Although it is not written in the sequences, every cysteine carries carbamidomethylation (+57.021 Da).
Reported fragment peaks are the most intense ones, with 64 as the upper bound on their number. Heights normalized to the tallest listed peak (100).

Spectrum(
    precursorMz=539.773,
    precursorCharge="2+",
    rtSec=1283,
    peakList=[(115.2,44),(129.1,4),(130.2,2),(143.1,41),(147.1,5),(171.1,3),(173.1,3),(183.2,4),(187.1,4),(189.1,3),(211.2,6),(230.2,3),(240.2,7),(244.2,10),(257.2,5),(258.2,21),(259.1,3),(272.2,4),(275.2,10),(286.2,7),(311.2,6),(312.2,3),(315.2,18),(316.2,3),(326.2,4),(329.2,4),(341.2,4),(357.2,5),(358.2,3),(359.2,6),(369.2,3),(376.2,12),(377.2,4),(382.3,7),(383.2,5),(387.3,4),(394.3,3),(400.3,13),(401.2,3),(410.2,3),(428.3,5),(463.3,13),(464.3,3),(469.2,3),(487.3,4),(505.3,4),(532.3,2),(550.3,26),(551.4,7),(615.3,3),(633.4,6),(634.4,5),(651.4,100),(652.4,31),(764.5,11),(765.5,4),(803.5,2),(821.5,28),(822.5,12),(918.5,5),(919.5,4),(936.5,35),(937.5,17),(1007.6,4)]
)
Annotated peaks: {"651.4": "y6", "115.2": "a2", "143.1": "b2", "936.5": "y9", "652.4": "y6 isotope", "821.5": "y8", "550.3": "y5", "258.2": "b3", "315.2": "b4", "937.5": "y9 isotope", "400.3": "a5", "463.3": "y4", "376.2": "y3", "822.5": "y8 isotope", "764.5": "y7", "275.2": "y2", "551.4": "y5 isotope", "240.2": "b3-H2O", "359.2": "y3-NH3", "633.4": "y6-H2O", "257.2": "y2-H2O", "428.3": "b5", "147.1": "y1", "918.5": "y9-H2O", "129.1": "y1-H2O", "765.5": "y7 isotope", "377.2": "y3 isotope", "1007.6": "y10", "326.2": "y6++", "230.2": "a3", "464.3": "y4 isotope", "410.2": "b5-H2O", "532.3": "y5-H2O", "803.5": "y8-H2O"}
Match: AADGITSSTQK (secure)
PTMs: none
Elemental formula: C43H75N13O19
Monoisotopic mass: 1077.5302 Da
Share of listed intensity explained: 81%
Bond coverage: 10 of 10
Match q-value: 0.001
Protein: Ocp3 (OCP3, B0F9V8)
Location: 322-332
Taxon: Chlamydomonas reinhardtii
Observed mass: 1077.531 Da

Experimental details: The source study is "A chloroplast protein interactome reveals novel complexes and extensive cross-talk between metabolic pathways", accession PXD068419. Sample: Chlamydomonas reinhardtii. The sample: material: cells; genotype: expressing Venus-3xFLAG-tagged chloroplast protein; treatment: anti-FLAG affinity purification; medium: TP medium, air bubbling, 150 umol photons m-2 s-1 light; extract: FLAG pull-down eluate, in-gel tryptic digest. Digest: trypsin. Tandem mass spectra were obtained on Orbitrap Fusion Lumos. Low-resolution MS/MS; allow 0.5 m/z on fragment masses.